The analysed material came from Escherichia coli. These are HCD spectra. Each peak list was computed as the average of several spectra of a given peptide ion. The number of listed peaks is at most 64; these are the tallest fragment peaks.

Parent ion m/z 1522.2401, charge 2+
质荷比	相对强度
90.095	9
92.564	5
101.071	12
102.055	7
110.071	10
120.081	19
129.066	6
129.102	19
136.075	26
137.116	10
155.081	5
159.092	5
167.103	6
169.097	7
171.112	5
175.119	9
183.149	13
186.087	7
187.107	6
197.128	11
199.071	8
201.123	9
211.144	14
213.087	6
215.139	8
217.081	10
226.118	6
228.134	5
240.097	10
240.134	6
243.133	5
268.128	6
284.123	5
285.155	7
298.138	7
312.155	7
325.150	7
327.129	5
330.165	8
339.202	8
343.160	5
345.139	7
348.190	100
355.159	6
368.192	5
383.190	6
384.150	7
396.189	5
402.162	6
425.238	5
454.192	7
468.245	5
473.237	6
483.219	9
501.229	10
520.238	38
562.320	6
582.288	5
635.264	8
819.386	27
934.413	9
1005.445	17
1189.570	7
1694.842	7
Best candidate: VSEQGVGELTASTPLQEQAIADALDGDYR[Label:13C(6)15N(4)]
How sure: 90%
Theoretical neutral mass: 3042.4657 Da
Intensity explained: 64%
Bond coverage: 9 of 28
Protein: Uncharacterized protein YfeY (yfeY, P76537)
Assignments:
y2: 348.190
y4: 520.238
y7: 819.386
immonium Y: 136.075
y9: 1005.445
PL internal: 211.144
PL-CO internal: 183.149
immonium Q: 101.071
LT-H2O internal: 197.128
SE internal: 217.081
b5: 501.229
b5-H2O: 483.219
y8: 934.413
y5: 635.264
SE-H2O internal: 199.071
LT internal: 215.139
PLQ internal: 339.202
immonium E: 102.055
SEQ internal: 345.139
b3-H2O: 298.138
b2-H2O: 169.097
QGV internal: 285.155
QG internal: 186.087
y11: 1189.570
SEQG internal: 402.162
a5: 473.237
b2: 187.107
EL internal: 243.133
SEQ-H2O internal: 327.129
PLQE internal: 468.245
b6-H2O: 582.288
GVGE internal: 343.160